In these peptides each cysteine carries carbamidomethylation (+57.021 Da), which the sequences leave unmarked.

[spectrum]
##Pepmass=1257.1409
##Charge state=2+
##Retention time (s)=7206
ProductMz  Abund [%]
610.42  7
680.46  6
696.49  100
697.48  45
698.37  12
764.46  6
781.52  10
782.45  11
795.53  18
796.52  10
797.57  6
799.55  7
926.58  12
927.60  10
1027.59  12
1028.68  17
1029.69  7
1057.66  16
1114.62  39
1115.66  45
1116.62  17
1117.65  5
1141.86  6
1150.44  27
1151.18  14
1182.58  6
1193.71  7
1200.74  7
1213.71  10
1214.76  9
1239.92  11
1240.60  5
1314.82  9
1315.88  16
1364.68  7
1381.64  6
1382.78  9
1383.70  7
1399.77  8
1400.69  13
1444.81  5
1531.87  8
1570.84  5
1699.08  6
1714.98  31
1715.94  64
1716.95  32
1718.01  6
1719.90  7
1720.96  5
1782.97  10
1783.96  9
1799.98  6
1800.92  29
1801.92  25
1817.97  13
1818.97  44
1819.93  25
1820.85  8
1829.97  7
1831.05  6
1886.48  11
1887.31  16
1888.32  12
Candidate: none found
Measured neutral mass: 2512.267 Da

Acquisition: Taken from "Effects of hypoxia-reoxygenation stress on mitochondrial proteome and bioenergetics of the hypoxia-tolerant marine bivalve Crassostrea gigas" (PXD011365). Derived from Magallana gigas. The study asks how hypoxia-reoxygenation stress changes mitochondrial function and the mitochondrial proteome and phosphoproteome of the hypoxia-tolerant Pacific oyster. Gill mitochondria from oysters exposed to normoxia (control), 24 h hypoxia, or hypoxia followed by 1 h reoxygenation were analysed. Total mitochondrial proteome (n=3 per condition) and phosphoprotein-enriched fractions (n=5 per condition) were measured. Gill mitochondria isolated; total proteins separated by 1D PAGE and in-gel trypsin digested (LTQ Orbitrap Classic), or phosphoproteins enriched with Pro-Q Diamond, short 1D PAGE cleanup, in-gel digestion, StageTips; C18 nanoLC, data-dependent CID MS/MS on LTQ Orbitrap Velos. Sample conditions: material: gill mitochondria; extract: phosphoprotein-enriched mitochondrial proteins. Digestion: trypsin. The fragments were produced by CID. Expect fragment mass errors of up to 0.5 m/z.